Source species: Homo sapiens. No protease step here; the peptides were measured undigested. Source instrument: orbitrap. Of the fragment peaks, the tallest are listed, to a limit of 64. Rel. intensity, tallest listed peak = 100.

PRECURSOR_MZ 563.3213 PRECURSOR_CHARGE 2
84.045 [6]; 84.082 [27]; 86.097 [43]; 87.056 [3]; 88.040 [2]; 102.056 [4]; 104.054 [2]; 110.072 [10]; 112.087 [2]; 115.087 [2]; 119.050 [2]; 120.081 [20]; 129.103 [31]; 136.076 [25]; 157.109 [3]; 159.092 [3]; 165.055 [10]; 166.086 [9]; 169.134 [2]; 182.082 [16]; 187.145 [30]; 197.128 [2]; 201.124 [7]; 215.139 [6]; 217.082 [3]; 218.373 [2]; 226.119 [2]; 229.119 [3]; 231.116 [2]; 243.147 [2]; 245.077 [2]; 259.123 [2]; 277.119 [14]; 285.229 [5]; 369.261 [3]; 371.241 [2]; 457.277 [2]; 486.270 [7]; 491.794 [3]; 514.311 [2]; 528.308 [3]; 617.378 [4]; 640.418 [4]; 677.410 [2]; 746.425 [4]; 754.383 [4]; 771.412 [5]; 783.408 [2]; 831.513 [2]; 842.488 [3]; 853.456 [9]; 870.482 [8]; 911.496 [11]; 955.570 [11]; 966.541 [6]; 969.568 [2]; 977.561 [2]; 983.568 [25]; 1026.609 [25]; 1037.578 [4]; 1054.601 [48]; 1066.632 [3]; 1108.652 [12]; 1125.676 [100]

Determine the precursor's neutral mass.
M = (m/z − 1.00728) × 2 = 1124.628 Da.

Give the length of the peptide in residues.
Peptide length = 9 residues.

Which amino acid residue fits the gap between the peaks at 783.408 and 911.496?
The match is lysine (K): gap 128.088, residue mass 128.095.

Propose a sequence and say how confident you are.
TLKNKFVEF
How sure: very strong

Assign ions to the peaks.
84.045 -> imm E-H2O, 84.082 -> imm K-NH3, 86.097 -> imm L/I, 87.056 -> imm N, 102.056 -> imm E, 120.081 -> imm F, 166.086 -> y1, 187.145 -> a2, 197.128 -> b2-H2O, 215.139 -> b2, 277.119 -> y2-H2O, 371.241 -> int(KNK), 457.277 -> b4, 783.408 -> y6, 831.513 -> b7, 911.496 -> y7

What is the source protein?
LIM and senescent cell antigen-like-containing domain protein 1 (LIMS1, P48059), residues 286 to 294 (not unique: other genes encoding it, 1).